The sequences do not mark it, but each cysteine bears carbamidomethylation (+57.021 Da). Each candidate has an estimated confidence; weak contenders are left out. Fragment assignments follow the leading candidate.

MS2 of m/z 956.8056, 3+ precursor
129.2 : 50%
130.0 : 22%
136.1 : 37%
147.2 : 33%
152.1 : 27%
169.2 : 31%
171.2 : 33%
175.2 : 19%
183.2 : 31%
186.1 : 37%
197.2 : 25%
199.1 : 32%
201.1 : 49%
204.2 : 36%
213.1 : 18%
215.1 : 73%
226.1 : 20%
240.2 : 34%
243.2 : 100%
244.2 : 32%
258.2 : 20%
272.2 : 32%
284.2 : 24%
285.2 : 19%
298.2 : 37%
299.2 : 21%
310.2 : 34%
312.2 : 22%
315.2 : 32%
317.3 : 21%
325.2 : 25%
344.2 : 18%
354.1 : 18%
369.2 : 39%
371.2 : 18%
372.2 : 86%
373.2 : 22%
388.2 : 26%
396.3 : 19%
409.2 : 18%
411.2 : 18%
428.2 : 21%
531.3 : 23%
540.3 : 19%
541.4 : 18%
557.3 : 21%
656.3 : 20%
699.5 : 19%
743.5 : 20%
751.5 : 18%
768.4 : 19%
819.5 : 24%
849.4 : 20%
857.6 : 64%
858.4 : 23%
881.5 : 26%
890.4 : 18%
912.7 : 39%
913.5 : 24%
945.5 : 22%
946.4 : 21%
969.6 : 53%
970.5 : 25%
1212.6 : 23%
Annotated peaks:
- y1-H2O, 129.2
- y1, 147.2
- y2-H2O, 186.1
- y2, 204.2
- a2, 215.1
- b2, 243.2
- y3, 317.3
- a3, 344.2
- b3-H2O, 354.1
- b3, 372.2
- b3 isotope, 373.2
- y4, 388.2
- b6, 656.3
- y7, 743.5
- y13 2+, 751.5
- b7-NH3, 768.4
- y15 2+, 857.6
- b8-NH3, 881.5
- y9, 969.6
- y9 isotope, 970.5
- y11, 1212.6
Best candidate: LEEVNAELEQPDVW(kyn)NEPERAQALGK
Confidence: 85%
Runners-up: something unlisted, 15%
Molecular formula: C123H194N34O45
Calculated monoisotopic mass: 2867.3937 Da
Precursor mass error: +0.4 ppm
Matched intensity: 42%
Cleavages seen: 12 of 24
Protein: Peptide chain release factor 2 (prfB, P66024)
Position in protein: 34-58
Measured neutral mass: 2867.395 Da
Residues the ladder does not order: L1-E2, V4-A6, E7-Q10, P11-D12, V13-W14, N15-E16, P17-E18, R19-Q21

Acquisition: The sample is from Escherichia coli. Protease used: trypsin. The instrument in this experiment was Orbitrap Fusion Lumos; ions were fragmented by HCD. Fragments were measured at unit resolution, so match them within 0.5 m/z.